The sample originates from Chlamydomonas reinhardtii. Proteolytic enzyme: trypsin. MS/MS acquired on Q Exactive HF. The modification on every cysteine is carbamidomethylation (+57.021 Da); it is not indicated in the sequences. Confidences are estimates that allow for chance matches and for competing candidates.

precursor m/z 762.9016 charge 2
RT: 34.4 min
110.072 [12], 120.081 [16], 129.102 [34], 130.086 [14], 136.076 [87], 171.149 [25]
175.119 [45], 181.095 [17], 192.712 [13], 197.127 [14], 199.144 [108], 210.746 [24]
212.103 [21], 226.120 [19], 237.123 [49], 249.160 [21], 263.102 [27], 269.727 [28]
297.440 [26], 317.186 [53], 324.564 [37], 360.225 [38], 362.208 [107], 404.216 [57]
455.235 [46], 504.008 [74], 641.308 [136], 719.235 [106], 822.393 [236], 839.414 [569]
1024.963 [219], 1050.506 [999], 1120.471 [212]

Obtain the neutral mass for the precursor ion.
1523.789 Da = 2 × (m/z − 1.00728).

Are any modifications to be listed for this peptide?
No, nothing to report.

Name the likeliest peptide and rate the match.
#1 VVYLPNPTWGNHK, probability 99%

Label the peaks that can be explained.
imm. H 110.072
y1-18 129.102
y1-17 130.086
imm. Y 136.076
a2 171.149
b2 199.144
PN internal 212.103
b3 362.208
y4 455.235
y5 641.308
y7-17 822.393
y7 839.414
y9 1050.506